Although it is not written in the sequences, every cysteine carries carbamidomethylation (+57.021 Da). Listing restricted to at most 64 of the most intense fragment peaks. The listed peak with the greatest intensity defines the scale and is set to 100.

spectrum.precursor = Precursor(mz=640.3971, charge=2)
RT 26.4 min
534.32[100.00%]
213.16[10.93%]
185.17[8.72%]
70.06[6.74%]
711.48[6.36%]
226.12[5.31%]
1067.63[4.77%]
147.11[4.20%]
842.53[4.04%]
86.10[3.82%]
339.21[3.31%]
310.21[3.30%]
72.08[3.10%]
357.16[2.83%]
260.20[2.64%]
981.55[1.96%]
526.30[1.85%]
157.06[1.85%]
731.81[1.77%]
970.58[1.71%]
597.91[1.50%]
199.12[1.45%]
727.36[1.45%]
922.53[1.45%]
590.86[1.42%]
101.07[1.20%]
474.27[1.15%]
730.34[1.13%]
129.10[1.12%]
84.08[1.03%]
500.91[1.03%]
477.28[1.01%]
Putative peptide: VLPQMPLQLIK (99%)
Mods: none
Precursor error: +4.9 ppm
Explained intensity: 89%
Bonds covered: 7 of 10
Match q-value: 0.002
Peptide ends: one end was not made by the enzyme
Residues whose order the peaks leave open: P6-L9
Matched peaks:
- 70.06: immonium P
- 72.08: immonium V
- 84.08: immonium K-17
- 86.10: immonium L/I
- 101.07: immonium Q
- 147.11: y1
- 185.17: a2
- 213.16: b2
- 226.12: internal-PQ
- 260.20: y2
- 310.21: b3
- 357.16: internal-PQM
- 477.28: y8-17(2+)
- 534.32: y9(2+)
- 590.86: y10(2+)
- 711.48: y6
- 842.53: y7
- 970.58: y8
- 1067.63: y9

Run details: Protease used: trypsin. Dissociation method: CID.